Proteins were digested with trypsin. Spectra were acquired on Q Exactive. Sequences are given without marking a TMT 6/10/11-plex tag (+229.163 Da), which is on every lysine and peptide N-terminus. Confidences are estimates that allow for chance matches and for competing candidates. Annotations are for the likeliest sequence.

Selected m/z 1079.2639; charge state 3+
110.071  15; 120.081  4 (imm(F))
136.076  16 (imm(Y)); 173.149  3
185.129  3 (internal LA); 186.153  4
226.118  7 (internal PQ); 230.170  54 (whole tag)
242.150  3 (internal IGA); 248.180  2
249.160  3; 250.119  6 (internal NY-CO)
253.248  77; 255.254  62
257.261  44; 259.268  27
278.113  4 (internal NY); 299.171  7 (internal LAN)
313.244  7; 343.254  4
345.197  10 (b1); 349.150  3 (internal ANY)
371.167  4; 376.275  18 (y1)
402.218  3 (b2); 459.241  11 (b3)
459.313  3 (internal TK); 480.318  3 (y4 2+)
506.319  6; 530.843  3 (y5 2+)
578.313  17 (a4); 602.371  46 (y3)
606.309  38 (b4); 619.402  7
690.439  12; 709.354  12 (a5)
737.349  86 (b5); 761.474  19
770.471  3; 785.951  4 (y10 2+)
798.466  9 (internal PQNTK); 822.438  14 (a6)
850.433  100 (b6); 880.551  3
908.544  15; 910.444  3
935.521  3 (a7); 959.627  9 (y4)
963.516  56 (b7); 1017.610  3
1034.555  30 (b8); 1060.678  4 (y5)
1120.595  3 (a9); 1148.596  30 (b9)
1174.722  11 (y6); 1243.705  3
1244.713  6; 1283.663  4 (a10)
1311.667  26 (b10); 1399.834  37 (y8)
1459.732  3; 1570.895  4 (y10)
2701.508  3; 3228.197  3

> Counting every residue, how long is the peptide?
24 amino acid residues.

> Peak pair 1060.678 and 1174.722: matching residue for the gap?
Taking the difference yields 114.044, in agreement with asparagine (N), residue mass 114.043.

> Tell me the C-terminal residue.
Lysine, i.e. K.

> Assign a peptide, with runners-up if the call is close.
DGGFMILANYIGALGNPQNTKPEK
Assignment confidence: confident

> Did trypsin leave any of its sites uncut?
Zero.